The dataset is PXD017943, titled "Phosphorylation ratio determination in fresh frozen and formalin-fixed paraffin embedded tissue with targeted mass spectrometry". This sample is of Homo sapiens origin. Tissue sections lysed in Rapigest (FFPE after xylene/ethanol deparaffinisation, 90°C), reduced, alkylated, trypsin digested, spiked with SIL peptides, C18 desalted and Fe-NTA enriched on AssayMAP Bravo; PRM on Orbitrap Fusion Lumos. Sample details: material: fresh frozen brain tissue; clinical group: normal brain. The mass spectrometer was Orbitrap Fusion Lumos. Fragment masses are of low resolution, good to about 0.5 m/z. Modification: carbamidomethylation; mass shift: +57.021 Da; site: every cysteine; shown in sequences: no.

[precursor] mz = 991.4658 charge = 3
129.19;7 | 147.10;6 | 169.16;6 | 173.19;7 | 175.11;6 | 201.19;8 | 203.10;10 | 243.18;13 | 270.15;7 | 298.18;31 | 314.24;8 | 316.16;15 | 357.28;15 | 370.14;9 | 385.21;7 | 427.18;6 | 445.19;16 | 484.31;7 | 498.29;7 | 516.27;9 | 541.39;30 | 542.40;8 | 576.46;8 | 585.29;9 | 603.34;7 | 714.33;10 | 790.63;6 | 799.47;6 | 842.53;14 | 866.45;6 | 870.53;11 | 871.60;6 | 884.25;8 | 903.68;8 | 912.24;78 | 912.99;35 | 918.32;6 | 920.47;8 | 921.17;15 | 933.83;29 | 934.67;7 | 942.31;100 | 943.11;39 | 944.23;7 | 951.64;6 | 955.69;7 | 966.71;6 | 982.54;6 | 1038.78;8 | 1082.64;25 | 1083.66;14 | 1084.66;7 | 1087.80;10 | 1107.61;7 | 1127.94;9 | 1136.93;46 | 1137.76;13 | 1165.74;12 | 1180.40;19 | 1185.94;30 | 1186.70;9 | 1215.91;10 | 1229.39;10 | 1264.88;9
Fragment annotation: 1136.93 y20²⁺; 298.18 b3-H2O; 541.39 y5; 1185.94 y21²⁺; 1082.64 y10; 1180.40 y22-H3PO4²⁺; 445.19 b4; 316.16 b3; 357.28 y3; 1083.66 y10+i; 243.18 y2-NH3; 1165.74 y11-H3PO4; 870.53 y8; 1087.80 y19²⁺; 203.10 b2; 1215.91 y23-H3PO4²⁺ or b23-H3PO4²⁺; 1229.39 y22²⁺; 1264.88 y23²⁺ or b23²⁺; 585.29 b6-H2O; 516.27 b5; 1038.78 y19-H3PO4²⁺; 542.40 y5+i; 603.34 b6; 498.29 b5-H2O; 129.19 y1-H2O; 966.71 y17²⁺; 871.60 y8+i; 175.11 a2; 427.18 b4-H2O; 147.10 y1
Suggested sequence: DSLEASPVLEDNSSHKT[Phospho]PDSLEPSPLK
Confidence: 0.85
Next best: DSLEASPVLEDNSS[Phospho]HKTPDSLEPSPLK [0.05]; DSLEASPVLEDNS[Phospho]SHKTPDSLEPSPLK [0.05]
Positional isomers that this scan does not fully resolve.
Modifications: phosphorylation on T17
Formula: C123H199N32O51P
Matched intensity: 45%
Bonds covered: 13 of 26
Protein: Ankyrin-2 (ANK2, Q01484)
Protein's organism: Homo sapiens
Stretches of unproven order: D1-S2, L9-E10, D11-T17, P18-D19, S20-E22, P23-S24, P25-L26